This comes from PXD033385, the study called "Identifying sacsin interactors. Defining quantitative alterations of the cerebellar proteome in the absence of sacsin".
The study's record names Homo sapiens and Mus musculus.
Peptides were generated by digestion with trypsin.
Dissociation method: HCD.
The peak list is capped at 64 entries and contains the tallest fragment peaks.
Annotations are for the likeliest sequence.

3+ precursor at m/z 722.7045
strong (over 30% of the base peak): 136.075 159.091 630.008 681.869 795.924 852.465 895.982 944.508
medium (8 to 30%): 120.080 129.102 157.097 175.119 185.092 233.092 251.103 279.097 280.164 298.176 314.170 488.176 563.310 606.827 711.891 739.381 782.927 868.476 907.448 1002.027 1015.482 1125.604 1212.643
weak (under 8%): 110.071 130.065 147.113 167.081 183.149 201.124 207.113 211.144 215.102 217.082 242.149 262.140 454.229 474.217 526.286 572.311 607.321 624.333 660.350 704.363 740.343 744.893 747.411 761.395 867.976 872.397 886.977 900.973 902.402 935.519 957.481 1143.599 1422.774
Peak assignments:
| m/z | ion |
|---|---|
| 175.119 | y1 |
| 907.448 | y7 |
| 454.229 | y7^2+ |
| 681.869 | y11^2+ |
| 739.381 | y12^2+ |
| 795.924 | y13^2+ |
| 852.465 | y14^2+ |
| 895.982 | y15^2+ |
| 944.508 | y16^2+ |
| 630.008 | y16^3+ |
| 1002.027 | y17^2+ |
| 279.097 | b2 |
| 886.977 | y15-H2O^2+ |
| 251.103 | a2 |
| 157.097 | internal PS-CO |
| 167.081 | internal PS-H2O |
| 185.092 | internal PS |
| 201.124 | internal SL |
| 215.102 | internal DV |
| 280.164 | internal PSL-H2O |
| 298.176 | internal PSL |
| 526.286 | internal PSLLD |
| 136.075 | Y immonium |
Plausible peptides:
1. YDPSLLDVRLSPNYVVC[Carbamidomethyl]R, confident
Mass error: -1.0 ppm; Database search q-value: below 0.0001; Neutral mass: 2165.092 Da
Probable co-eluting peptide: DEWGLAAPISPGPLTPMREK, 3+, precursor 722.37. Ions: y1 147.113, b4 488.176, y5 660.350, y6 761.395, y10 1125.604, y11 1212.643, y13 1422.774